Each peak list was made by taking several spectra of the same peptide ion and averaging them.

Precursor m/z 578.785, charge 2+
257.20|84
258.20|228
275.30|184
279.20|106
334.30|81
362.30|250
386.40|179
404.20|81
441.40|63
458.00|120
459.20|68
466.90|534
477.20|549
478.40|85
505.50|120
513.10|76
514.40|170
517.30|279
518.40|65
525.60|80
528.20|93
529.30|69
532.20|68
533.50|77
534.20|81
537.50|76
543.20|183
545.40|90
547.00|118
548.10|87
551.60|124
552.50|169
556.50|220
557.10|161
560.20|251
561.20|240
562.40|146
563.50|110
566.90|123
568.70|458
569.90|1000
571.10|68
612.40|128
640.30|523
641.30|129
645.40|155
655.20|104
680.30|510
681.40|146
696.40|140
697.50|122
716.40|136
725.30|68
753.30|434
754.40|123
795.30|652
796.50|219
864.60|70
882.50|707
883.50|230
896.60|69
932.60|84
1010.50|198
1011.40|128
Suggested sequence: Q(-17.03)LHDYLEQK (almost certain)
Modifications: cyclisation to pyroglutamate on Q1
Protein's organism: Schizosaccharomyces pombe
Stretches of unproven order: Q1-L2
Ions assigned: p-H2O++ 569.90; b7+ 882.50; y6+ 795.30; b4+ 477.20; y7++ 466.90; b5+ 640.30; y5+ 680.30; b6+ 753.30; y4+ 517.30; b3+ 362.30; b7+ isotope 883.50; y2-NH3+ 258.20; b8+ 1010.50; y2+ 275.30; y5+ isotope 681.40; b5+ isotope 641.30; b8+ isotope 1011.40; b6+ isotope 754.40; b4+ isotope 478.40; y7+ 932.60; y2-H2O+ 257.20; y3+ 404.20; a3+ 334.30; b7-H2O+ 864.60; a6+ 725.30; y4+ isotope 518.40

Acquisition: Origin (species): Schizosaccharomyces pombe. The fragmentation method was CID. Fragments were measured at unit resolution, so match them within 0.5 m/z.